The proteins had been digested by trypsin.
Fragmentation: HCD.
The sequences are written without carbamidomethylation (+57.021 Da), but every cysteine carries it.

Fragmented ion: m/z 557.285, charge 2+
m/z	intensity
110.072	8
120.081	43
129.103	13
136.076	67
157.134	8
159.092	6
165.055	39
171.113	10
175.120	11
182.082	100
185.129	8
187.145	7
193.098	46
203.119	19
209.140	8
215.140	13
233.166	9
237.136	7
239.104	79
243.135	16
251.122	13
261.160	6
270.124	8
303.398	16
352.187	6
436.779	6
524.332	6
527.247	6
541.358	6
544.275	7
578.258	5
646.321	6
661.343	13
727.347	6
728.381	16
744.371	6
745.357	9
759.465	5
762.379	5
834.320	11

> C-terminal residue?
Tyrosine [Y].

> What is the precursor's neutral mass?
The m/z less the proton mass (1.00728), all multiplied by 2, is 1112.555 Da.

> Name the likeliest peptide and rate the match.
LTTNNFALGY [0.99]

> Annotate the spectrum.
Imm-F	120.081
Imm-Y	136.076
internal AL-CO	157.134
internal LG	171.113
y1	182.082
internal AL	185.129
a2	187.145
b2	215.140
y2	239.104
y3	352.187
b5-NH3	527.247
b5	544.275
b7-H2O	744.371
b7-NH3	745.357
b7	762.379